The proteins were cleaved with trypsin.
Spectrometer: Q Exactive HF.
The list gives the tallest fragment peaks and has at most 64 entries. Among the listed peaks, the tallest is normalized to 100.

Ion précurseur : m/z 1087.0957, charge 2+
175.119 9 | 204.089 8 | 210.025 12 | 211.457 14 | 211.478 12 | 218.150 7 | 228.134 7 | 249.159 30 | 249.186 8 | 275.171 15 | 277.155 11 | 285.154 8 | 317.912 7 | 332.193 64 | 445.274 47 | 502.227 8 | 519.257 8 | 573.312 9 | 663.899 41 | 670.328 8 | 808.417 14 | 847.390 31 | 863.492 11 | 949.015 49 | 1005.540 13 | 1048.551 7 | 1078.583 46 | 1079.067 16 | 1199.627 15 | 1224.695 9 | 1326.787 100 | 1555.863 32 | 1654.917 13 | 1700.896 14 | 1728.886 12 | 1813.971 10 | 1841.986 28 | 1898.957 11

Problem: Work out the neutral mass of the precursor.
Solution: 2172.177 Da. Working: subtract the proton mass 1.00728 from the m/z, then multiply by 2.

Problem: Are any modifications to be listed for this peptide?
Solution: The answer is no.

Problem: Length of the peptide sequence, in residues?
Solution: The peptide has 21 residues.

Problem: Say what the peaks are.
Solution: y2 +AK 218.150, y3 +G 275.171, y4 +G 332.193, y5 +L 445.274, y13 1326.787, y13^2+ 663.899, y15 +ND 1555.863, y16 +V 1654.917, y17^2+ +A 863.492, y19^2+ +GN 949.015, b2 +YL 277.155, b5 +GNA 519.257, b8 +VND 847.390, b11 +PVR 1199.627, b15^2+ 808.417, b16 +I 1728.886, b17 +L 1841.986, b5-NH3 502.227, a2 249.159, prec-NH3^2+ 1078.583, int(LGG) 228.134, int(LGN) 285.154

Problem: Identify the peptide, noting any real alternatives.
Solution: YLGNAVNDPVRPFTAILGGAK, probability 0.99

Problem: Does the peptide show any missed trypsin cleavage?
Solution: No site was missed.

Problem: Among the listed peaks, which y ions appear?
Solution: y2, y3, y4, y5, y13, y15, y16, y17 and y19.

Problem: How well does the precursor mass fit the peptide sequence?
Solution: m/z (calc) = 1087.0918; error = +3.5 ppm.

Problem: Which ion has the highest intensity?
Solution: mz=1326.787; ion=y13; description=the last 13 residues (PVRPFTAILGGAK), charge 1+